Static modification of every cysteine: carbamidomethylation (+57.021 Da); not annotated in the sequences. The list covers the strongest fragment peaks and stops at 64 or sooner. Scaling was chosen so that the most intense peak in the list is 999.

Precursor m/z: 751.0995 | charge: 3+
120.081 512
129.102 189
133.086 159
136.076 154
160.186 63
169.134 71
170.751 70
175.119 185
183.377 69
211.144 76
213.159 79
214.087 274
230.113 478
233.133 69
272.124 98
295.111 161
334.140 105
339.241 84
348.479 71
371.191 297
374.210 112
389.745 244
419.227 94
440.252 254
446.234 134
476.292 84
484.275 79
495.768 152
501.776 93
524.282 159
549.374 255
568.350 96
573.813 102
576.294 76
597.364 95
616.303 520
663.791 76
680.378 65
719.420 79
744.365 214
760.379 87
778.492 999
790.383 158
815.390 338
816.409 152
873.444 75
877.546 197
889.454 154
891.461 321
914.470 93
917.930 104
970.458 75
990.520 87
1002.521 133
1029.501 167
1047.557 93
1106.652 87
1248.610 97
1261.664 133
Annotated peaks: y2 +PN (230.113), y4 +PL (440.252), y5 +K (568.350), y7 +PI (778.492), y7++ (389.745), y8 +V (877.546), b2 +FM[Oxidation] (295.111), b8 (891.461), b9 +V (990.520), b10 +G (1047.557), b12 +VD (1261.664), b7-H2O (760.379), b8-H2O (873.444), int GVD (272.124), int PIK (339.241), int PVSS (371.191), int PVSSL (484.275), int PIKPL (549.374), int PVSSLI (597.364), Imm-F (120.081)
Peptide: FM[Oxidation]PVSSLIVGVDLVPIKPLPN, high, 99%
PTMs: oxidation on M2 | Formula: C106H175N23O28S | Monoisotopic mass: 2250.2698 Da | Precursor mass error: +3.1 ppm | From protein: pre-rRNA 2'-O-ribose RNA methyltransferase FTSJ3 (FTSJ3, Q8IY81) | Residues: 65-85 | Organism: Homo sapiens | Neutral mass: 2250.277 Da | Residues the ladder does not order: F1-M2, P3-I8, V11-D12, P15-I16, P18-L19, P20-N21

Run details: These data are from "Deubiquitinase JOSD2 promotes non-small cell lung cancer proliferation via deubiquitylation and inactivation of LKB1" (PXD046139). Biological source: Homo sapiens. 293FT/293T cells expressing JOSD2-HA or JOSD2-SBP (or vector); NP40/RIPA lysis; HA-bead or streptavidin pull-down; on-bead trypsin digestion; LC-MS/MS on a Q Exactive Plus. Recorded for this sample: material: cell lysate affinity pull-down. Protease for the digest: trypsin. Mass spectrometer Q Exactive Plus, fragmentation HCD.